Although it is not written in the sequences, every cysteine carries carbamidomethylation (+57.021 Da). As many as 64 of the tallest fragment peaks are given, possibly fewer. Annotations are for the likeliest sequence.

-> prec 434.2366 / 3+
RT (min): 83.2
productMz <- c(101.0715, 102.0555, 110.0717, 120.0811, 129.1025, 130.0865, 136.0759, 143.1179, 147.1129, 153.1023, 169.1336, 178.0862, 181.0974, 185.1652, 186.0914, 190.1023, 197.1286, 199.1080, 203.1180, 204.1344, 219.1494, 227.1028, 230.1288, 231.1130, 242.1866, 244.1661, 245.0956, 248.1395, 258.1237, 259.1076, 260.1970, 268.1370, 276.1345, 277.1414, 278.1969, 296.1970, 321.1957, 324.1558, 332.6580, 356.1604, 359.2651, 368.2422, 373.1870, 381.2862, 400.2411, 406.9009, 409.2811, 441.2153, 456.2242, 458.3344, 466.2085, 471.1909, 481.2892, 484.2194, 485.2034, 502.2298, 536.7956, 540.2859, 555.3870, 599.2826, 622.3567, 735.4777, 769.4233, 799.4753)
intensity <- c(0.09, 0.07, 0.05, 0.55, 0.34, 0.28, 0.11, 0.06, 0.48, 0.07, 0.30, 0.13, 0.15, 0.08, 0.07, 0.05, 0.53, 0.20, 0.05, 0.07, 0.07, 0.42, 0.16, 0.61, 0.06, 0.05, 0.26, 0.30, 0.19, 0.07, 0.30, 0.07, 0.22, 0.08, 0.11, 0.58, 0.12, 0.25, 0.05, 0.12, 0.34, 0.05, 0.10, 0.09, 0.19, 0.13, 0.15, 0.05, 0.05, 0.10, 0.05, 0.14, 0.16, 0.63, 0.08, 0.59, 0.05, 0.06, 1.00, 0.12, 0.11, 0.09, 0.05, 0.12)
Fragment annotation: {"147.1129": "y1", "260.1970": "y2", "359.2651": "y3", "458.3344": "y4", "555.3870": "y5", "278.1969": "y5^2", "799.4753": "y7", "400.2411": "y7^2", "276.1345": "b2", "373.1870": "b3", "502.2298": "b4", "599.2826": "b5", "129.1025": "y1-H2O", "130.0865": "y1-NH3", "242.1866": "y2-H2O", "735.4777": "y7-CH4SO", "368.2422": "y7-CH4SO^2", "258.1237": "b2-H2O", "259.1076": "b2-NH3", "356.1604": "b3-NH3", "484.2194": "b4-H2O", "485.2034": "b4-NH3", "101.0715": "a1", "248.1395": "a2", "169.1336": "int(PV-CO)", "197.1286": "int(PV)", "199.1080": "int(PE-CO)", "227.1028": "int(PE)", "245.0956": "int(PM(+15.99))", "296.1970": "int(PVV)", "324.1558": "int(PEP)", "409.2811": "int(PVVL)", "441.2153": "int(PM(+15.99)PV)", "471.1909": "int(PEPM(+15.99))", "540.2859": "int(PM(+15.99)PVV)", "102.0555": "imm(E)", "120.0811": "imm(F)"}
Candidate: QFPEPM(+15.99)PVVLK [99%]
Chemical formula: C61H97N13O16S; Precursor error: -1.3 ppm; Explained intensity: 77%; Backbone bonds with an ion: 9 of 10; Source protein: BPI fold-containing family B member 2 (BPIFB2, Q8N4F0); Species: Homo sapiens; Precursor neutral mass: 1299.688 Da; Order not fixed by the main ion series: Q1-F2

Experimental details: Sample from Homo sapiens. Experimental condition: material: saliva; clinical group: healthy; fraction: 4. Protein digestion was performed with trypsin. Fragmentation used: HCD.